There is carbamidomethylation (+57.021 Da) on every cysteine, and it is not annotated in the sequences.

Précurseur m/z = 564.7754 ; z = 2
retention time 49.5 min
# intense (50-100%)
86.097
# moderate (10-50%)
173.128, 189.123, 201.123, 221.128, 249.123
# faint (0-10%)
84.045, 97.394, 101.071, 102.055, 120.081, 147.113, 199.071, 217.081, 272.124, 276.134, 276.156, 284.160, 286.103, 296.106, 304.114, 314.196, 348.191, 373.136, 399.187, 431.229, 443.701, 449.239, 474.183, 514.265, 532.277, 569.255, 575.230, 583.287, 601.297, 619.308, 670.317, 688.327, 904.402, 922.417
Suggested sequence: TFVTTSSESLG
Certainty: confident, 99%
Monoisotopic mass: 1127.5346 Da; Precursor error: +1.4 ppm; Matched intensity: 84%; Backbone bonds with an ion: 5 of 10; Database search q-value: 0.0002; Protein: Adenylyl cyclase-associated protein (PLOB_00029836, A0ABN8NUV2); Location: 454-464; Protein's organism: Porites lobata; Order not fixed by the main ion series: T1-F2, T5-E8, L10-G11
Marked peaks: 86.097 L/I immonium; 221.128 a2; 249.123 b2; 189.123 y2; 201.123 int VT; 173.128 int VT-CO; 286.103 int SSE-H2O; 199.071 int SE-H2O; 348.191 b3; 120.081 F immonium; 102.055 E immonium; 449.239 b4; 217.081 int SE; 532.277 b5-H2O; 84.045 E-H2O immonium; 304.114 int SSE; 619.308 b6-H2O; 431.229 b4-H2O; 276.156 y3; 922.417 b9-H2O

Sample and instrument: The sample comes from Porites lobata. Experimental condition: material: coral fragment; extract: host S9 post-mitochondrial protein fraction, tryptic digest. Enzyme: trypsin. Instrument: Q Exactive; fragmentation: HCD.